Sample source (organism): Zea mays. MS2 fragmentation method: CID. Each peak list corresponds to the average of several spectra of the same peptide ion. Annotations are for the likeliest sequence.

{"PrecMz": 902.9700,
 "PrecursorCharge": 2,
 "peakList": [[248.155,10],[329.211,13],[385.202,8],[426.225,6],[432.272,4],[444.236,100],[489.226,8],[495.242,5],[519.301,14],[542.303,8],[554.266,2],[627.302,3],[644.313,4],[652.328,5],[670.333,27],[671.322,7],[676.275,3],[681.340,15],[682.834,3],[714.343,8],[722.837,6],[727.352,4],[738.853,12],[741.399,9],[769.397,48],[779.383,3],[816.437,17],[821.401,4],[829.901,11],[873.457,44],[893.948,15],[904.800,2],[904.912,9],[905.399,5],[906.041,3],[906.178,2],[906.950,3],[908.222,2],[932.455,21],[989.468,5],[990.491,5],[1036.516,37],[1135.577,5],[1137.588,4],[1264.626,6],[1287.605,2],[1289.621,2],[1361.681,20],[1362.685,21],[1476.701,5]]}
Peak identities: 248.16: y2, 432.27: y4, 519.30: y5, 816.44: y8, 873.46: y9, 1036.52: y10, 1135.58: y11, 1264.63: y12, 1361.68: y13, 681.34: y13 2+, 1476.70: y14, 738.85: y14 2+, 329.21: b3, 444.24: b4, 670.33: b6, 769.40: b7, 932.46: b8, 989.47: b9, 495.24: b9 2+, 722.84: b14 2+, 779.38: b15 2+, 829.90: b16 2+, 426.23: b4-H2O, 652.33: b6-H2O, 714.34: b14-NH3 2+, 821.40: b16-NH3 2+, 741.40: a7, 893.95: precursor-H2O 2+, 489.23: PEVY internal, 1362.69: y13 iso1
Candidates, best first:
* SKLDPEVYGPAESAITK: 99%
Modifications: none
Elemental formula: C80H129N19O28
Calculated mass: 1803.9254 Da
Matched intensity: 86%
Order not shown by the fragments: S1-L3, P10-E12